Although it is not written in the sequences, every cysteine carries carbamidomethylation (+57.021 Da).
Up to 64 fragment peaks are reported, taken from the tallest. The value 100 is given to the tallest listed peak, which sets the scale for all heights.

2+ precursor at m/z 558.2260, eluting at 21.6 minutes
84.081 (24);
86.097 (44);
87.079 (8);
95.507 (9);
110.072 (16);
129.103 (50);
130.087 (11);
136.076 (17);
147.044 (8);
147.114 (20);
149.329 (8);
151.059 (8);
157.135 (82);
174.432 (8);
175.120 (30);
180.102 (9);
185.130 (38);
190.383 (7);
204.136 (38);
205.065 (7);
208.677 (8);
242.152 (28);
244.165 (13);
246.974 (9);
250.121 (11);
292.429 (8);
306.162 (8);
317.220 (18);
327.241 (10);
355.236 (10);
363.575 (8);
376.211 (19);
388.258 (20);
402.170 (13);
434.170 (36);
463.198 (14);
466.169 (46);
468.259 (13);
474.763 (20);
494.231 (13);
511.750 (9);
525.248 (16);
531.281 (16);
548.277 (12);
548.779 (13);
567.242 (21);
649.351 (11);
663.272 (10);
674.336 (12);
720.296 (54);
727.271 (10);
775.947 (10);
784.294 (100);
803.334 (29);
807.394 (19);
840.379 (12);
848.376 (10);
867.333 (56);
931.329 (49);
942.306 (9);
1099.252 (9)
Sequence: ALM[Oxidation]GCNM[Oxidation]MR (90%); alternatively ALM[Oxidation]GCNMM[Oxidation]R (10%)
Calculated monoisotopic mass: 1114.4392 Da; Mass error: -1.6 ppm; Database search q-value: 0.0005; Organism: Prevotella intermedia; Stretches of unproven order: A1-L2, N6-M7
Peak annotations (top candidate):
84.081 (24) ?;
86.097 (44) Imm-L/I;
87.079 (8) ?;
95.507 (9) ?;
110.072 (16) ?;
129.103 (50) ?;
130.087 (11) ?;
136.076 (17) ?;
147.044 (8) ?;
147.114 (20) ?;
149.329 (8) ?;
151.059 (8) ?;
157.135 (82) a2;
174.432 (8) ?;
175.120 (30) y1;
180.102 (9) ?;
185.130 (38) b2;
190.383 (7) ?;
204.136 (38) ?;
205.065 (7) ?;
208.677 (8) ?;
242.152 (28) ?;
244.165 (13) ?;
246.974 (9) ?;
250.121 (11) ?;
292.429 (8) ?;
306.162 (8) y2;
317.220 (18) ?;
327.241 (10) ?;
355.236 (10) ?;
363.575 (8) ?;
376.211 (19) ?;
388.258 (20) ?;
402.170 (13) ?;
434.170 (36) y7-CH4SO++;
463.198 (14) ?;
466.169 (46) y7++;
468.259 (13) ?;
474.763 (20) ?;
494.231 (13) ?;
511.750 (9) ?;
525.248 (16) ?;
531.281 (16) ?;
548.277 (12) ?;
548.779 (13) ?;
567.242 (21) y4;
649.351 (11) ?;
663.272 (10) y5-CH4SO;
674.336 (12) ?;
720.296 (54) y6-CH4SO;
727.271 (10) y5;
775.947 (10) ?;
784.294 (100) y6;
803.334 (29) ?;
807.394 (19) ?;
840.379 (12) ?;
848.376 (10) ?;
867.333 (56) y7-CH4SO;
931.329 (49) y7;
942.306 (9) ?;
1099.252 (9) ?

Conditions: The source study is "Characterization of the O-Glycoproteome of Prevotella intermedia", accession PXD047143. The origin of the sample is Prevotella intermedia ATCC 25611 = DSM 20706. The sample: strain: ATCC 25611. The enzyme used for digestion was trypsin. Run on Orbitrap Fusion Lumos.